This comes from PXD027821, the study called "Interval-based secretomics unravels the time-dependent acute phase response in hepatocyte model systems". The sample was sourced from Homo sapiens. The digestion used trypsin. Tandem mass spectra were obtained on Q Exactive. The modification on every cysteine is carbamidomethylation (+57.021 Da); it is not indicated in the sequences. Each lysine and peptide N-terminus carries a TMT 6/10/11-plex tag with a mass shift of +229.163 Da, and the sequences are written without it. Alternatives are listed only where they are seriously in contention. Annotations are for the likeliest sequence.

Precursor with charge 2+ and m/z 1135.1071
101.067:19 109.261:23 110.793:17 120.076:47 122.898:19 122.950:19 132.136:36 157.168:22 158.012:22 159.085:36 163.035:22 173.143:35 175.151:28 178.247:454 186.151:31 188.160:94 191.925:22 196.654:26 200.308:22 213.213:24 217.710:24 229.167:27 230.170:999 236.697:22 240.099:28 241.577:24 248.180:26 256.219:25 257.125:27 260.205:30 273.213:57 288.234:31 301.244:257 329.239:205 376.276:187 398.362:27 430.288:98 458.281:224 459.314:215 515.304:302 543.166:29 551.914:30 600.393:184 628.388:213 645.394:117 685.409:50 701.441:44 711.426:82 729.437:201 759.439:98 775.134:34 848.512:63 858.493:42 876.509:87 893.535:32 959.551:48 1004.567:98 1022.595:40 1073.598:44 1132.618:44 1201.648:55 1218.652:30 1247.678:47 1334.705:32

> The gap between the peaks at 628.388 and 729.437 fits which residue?
Delta = 101.049; match: threonine (T) (residue mass 101.048).

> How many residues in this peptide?
The peptide has 15 residues.

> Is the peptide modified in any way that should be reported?
Yes, it carries oxidation on M14.

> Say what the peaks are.
| m/z | ion |
|---|---|
| 230.170 | intact tag |
| 301.244 | a1+ |
| 329.239 | b1+ |
| 376.276 | y1+ |
| 430.288 | a2+ |
| 458.281 | b2+ |
| 459.314 | y2-CH4SO+ |
| 515.304 | b3+ |
| 600.393 | a4+ |
| 628.388 | b4+ |
| 645.394 | y3-CH4SO+ |
| 701.441 | a5+ |
| 711.426 | b5-H2O+ |
| 729.437 | b5+ |
| 759.439 | y4-CH4SO+ |
| 848.512 | a6+ |
| 858.493 | b6-H2O+ |
| 876.509 | b6+ |
| 959.551 | y6-CH4SO+ |
| 1004.567 | b7+ |
| 1073.598 | y7-CH4SO+ |
| 1132.618 | b8+ |
| 1201.648 | y8-CH4SO+ |

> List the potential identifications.
VEGLTFQQNSLNWM[Oxidation]K [99%]

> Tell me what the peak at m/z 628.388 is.
The ion observed at m/z 628.388 is b4+. It represents the first 4 residues (VEGL), charge 1+.